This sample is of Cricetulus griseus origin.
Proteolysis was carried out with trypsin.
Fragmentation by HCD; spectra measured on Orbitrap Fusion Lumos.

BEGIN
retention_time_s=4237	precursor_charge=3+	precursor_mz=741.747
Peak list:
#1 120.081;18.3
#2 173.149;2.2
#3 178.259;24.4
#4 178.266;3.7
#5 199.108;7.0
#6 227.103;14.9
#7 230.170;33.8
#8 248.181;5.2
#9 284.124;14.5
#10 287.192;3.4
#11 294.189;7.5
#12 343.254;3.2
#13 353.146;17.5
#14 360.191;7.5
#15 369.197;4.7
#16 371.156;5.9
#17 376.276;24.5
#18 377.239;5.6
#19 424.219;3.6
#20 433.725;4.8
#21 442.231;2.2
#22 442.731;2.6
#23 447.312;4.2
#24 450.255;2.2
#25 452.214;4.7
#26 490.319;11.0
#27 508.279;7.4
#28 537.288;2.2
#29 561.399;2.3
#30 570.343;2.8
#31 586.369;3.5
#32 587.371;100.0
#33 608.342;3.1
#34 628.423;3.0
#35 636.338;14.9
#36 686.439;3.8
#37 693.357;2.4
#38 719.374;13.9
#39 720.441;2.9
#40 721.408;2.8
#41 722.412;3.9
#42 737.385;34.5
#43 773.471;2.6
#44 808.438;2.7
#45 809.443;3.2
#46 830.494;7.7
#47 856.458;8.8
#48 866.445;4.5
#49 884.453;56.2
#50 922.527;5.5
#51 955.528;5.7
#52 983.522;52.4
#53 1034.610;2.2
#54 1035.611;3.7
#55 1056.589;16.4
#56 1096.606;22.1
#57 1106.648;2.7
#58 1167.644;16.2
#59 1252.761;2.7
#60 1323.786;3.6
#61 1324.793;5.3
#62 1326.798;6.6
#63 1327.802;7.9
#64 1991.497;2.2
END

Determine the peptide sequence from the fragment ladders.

The precursor at m/z 741.747 with charge 3+ has a neutral mass of 2222.219 Da.

From a start of water plus a proton (19.018), the y ions read from the C-terminal end:
y1 376.276: +357.258 = K(+229.16)
y2 490.319: +114.043 = N
y3 587.371: +97.052 = P
y4 686.439: +99.068 = V
y5 773.471: +87.032 = S
y6 830.494: +57.023 = G
y8 1056.589: +226.095 = tentatively E + P, order unknown
Last y -> MH+ (whole peptide): 1166.64 = an unread stretch

b series read N-terminus first; origin at a proton (1.007):
b1 377.239: +376.232 = F with the terminal +229.16
b2 508.279: +131.040 = M
b3 636.338: +128.059 = Q
b4 737.385: +101.047 = T
b5 884.453: +147.068 = F
b6 983.522: +99.069 = V
b7 1096.606: +113.084 = L/I
b8 1167.644: +71.038 = A

These steps get as far as [TMT6plex]-FMQTFVLA<gap 226.095>GSVPNK[TMT6plex], leaving the gaps open. Any L could be I.

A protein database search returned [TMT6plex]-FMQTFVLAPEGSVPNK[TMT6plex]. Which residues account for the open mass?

PE accounts for the 226.095 gap (calc. 226.095).
Peptide mass: 2222.218 Da (calculated).

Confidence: 0.99
Peak labels: 120.081 (F immonium); 199.108 (int PE-28); 227.103 (int PE); 230.170 (intact tag); 284.124 (int PEG); 294.189 (y3^2); 371.156 (int PEGS); 376.276 (y1); 377.239 (b1); 490.319 (y2); 508.279 (b2); 570.343 (y3-17); 587.371 (y3); 608.342 (a3); 636.338 (b3); 686.439 (y4); 719.374 (b4-18); 737.385 (b4); 773.471 (y5); 830.494 (y6); 856.458 (a5); 866.445 (b5-18); 884.453 (b5); 955.528 (a6); 983.522 (b6); 1056.589 (y8); 1096.606 (b7); 1167.644 (b8)
Probable second peptide in the scan: [TMT6plex]-GYSLASLLAK[TMT6plex]/2 at m/z 740.96, with 447.312 (y2); 450.255 (b2); 537.288 (b3); 721.408 (b5); 808.438 (b6); 1034.610 (b8)